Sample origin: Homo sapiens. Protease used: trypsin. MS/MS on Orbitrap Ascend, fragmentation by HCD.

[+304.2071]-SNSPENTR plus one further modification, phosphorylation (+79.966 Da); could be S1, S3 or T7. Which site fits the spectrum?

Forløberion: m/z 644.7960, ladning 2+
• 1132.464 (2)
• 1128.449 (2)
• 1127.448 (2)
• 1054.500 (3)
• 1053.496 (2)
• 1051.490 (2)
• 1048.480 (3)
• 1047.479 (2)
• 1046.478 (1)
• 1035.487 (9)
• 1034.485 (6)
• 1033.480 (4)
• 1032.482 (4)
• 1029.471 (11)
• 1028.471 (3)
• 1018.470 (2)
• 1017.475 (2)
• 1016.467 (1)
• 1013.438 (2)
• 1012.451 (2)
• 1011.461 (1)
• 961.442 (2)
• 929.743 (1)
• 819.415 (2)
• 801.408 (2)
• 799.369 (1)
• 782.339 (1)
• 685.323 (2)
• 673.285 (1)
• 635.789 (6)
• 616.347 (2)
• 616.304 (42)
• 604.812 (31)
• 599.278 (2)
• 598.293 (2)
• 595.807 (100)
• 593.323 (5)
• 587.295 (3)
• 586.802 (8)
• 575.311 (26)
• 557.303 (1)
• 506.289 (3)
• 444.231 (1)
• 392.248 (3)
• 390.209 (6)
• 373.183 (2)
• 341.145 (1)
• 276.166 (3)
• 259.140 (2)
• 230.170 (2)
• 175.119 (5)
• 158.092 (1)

Modification site S3, peptide [+304.2071]-SNS[+79.9663]PENTR. Modification at S3 explains b1 at 392.248 and b2 at 506.289; modification at S1 does not. The evidence from y2 at 276.166, y3 at 390.209 and y5 at 616.304 fits S3 and not T7.

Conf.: 0.99
Annotation: 175.119: y1, 276.166: y2, 390.209: y3, 616.304: y5, 392.248: b1, 506.289: b2, 673.285: b3, 158.092: y1-NH3, 259.140: y2-NH3, 373.183: y3-NH3, 598.293: y5-H2O, 599.278: y5-NH3, 685.323: y6-H3PO4, 799.369: y7-H3PO4, 575.311: b3-H3PO4, 801.408: b5-H3PO4, 595.807: prec-H3PO4^2+, 635.789: prec-H2O^2+, 341.145: PEN internal